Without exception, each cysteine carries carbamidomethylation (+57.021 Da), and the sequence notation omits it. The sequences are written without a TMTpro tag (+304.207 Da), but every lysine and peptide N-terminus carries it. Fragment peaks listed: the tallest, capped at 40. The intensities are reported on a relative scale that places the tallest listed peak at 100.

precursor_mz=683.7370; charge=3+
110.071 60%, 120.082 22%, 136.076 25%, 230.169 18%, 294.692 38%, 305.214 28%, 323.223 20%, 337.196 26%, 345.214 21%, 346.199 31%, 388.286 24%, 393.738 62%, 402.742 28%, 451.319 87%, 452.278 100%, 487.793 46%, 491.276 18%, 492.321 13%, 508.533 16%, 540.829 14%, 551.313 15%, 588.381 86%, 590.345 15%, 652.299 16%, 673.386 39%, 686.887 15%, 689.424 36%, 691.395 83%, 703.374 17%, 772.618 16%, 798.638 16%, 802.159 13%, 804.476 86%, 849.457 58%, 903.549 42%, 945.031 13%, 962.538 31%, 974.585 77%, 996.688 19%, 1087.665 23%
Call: EGVTLVAILCTHK (99%)
Modifications: only the fixed ones; Monoisotopic mass: 2048.1949 Da; Bonds covered: 11 of 12; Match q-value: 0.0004; Species: Homo sapiens; Precursor neutral mass: 2048.189 Da
Interpreted peaks: [(451.319, "y1"), (588.381, "y2"), (804.476, "b5"), (691.395, "b4"), (974.585, "b7"), (110.071, "Imm-H"), (849.457, "y4"), (903.549, "b6"), (673.386, "b4-H2O"), (294.692, "y2++"), (689.424, "y3"), (962.538, "y5"), (305.214, "intact tag"), (1087.665, "b8"), (345.214, "y3++"), (491.276, "b2"), (590.345, "b3")]

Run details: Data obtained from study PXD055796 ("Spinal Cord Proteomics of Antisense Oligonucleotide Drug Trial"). The material is from Homo sapiens. enzyme=trypsin. Spectra were acquired by HCD fragmentation; the instrument was Orbitrap Astral.